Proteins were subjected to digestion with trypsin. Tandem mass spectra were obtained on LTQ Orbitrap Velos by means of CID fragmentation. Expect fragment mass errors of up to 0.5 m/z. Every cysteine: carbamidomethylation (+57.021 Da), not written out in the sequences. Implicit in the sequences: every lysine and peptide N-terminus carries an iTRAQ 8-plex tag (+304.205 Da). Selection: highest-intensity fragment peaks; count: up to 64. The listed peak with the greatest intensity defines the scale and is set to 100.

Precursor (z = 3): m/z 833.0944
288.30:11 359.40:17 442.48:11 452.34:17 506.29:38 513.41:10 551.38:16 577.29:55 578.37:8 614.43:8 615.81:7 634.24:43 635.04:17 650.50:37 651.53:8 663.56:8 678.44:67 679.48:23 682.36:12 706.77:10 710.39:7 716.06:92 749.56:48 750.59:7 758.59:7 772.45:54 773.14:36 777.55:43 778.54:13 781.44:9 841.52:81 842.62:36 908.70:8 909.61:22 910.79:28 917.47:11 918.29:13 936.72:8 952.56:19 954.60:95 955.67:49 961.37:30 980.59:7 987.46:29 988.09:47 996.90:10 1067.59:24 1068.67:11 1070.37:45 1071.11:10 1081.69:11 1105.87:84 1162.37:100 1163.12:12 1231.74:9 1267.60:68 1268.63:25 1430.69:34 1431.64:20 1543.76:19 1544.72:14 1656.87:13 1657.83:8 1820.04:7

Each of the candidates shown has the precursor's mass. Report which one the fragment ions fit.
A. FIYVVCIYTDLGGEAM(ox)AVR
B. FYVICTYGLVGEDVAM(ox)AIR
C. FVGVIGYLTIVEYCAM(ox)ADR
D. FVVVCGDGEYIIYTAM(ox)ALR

FVVVCGDGEYIIYTAM(ox)ALR, listed as D.

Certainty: 0.99
Ions assigned:
288.30  y2+
359.40  y3+
452.34  b1+
506.29  y4+
551.38  b2+
577.29  y5+
578.37  y5+ isotope
615.81  y10++
634.24  b9++
650.50  b3+
651.53  b3+ isotope
678.44  y6+
679.48  y6+ isotope
716.06  b10++
749.56  b4+
750.59  b4+ isotope
772.45  b11++
841.52  y7+
842.62  y7+ isotope
909.61  b5+
910.79  b13++
954.60  y8+
955.67  y8+ isotope
961.37  b14++
987.46  b15-H2O++
996.90  b15++
1067.59  y9+
1068.67  y9+ isotope
1070.37  b16++
1081.69  b7+
1105.87  b17++
1162.37  b18++
1267.60  b9+
1268.63  b9+ isotope
1430.69  b10+
1431.64  b10+ isotope
1543.76  b11+
1544.72  b11+ isotope
1656.87  b12+
1657.83  b12+ isotope
1820.04  b13+